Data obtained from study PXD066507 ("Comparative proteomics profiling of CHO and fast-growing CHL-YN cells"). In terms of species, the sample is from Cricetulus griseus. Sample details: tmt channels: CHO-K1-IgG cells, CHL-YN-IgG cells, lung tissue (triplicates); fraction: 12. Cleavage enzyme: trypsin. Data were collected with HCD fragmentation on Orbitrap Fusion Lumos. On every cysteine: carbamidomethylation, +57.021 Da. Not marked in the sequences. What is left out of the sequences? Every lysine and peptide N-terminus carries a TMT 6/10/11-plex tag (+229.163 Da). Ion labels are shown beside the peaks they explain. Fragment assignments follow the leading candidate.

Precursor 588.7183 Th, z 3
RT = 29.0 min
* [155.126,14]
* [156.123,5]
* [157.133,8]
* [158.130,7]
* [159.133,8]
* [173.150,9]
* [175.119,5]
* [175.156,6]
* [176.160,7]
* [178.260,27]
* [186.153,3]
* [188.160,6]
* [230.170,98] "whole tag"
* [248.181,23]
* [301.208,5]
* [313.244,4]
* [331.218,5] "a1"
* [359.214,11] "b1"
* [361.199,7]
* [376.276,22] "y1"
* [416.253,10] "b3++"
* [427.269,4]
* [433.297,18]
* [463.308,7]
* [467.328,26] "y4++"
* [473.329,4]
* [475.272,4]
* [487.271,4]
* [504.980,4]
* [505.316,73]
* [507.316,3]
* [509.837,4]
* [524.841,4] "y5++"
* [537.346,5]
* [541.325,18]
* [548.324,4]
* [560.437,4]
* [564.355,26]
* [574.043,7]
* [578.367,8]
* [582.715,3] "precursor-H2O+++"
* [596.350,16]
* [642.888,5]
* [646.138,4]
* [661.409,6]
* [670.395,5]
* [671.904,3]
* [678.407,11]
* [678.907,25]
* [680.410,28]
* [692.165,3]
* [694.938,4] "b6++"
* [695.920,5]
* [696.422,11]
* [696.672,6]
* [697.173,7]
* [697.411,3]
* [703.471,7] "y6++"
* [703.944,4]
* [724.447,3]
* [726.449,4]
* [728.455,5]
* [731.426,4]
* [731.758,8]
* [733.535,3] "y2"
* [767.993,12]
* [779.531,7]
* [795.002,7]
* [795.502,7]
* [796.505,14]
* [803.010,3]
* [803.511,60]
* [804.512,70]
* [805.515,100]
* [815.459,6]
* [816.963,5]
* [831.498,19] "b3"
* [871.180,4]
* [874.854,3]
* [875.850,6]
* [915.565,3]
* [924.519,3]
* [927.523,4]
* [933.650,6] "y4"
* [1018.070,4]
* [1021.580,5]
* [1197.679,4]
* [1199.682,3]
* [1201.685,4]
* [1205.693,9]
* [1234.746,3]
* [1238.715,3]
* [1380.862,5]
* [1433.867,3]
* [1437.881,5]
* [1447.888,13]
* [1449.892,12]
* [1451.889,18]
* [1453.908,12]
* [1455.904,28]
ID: EKDTVKK (prob. 0.98)
PTMs: only the fixed ones | Bond coverage: 5 of 6 | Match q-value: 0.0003 | Observed mass: 1763.133 Da | Order not fixed by the main ion series: T4-V5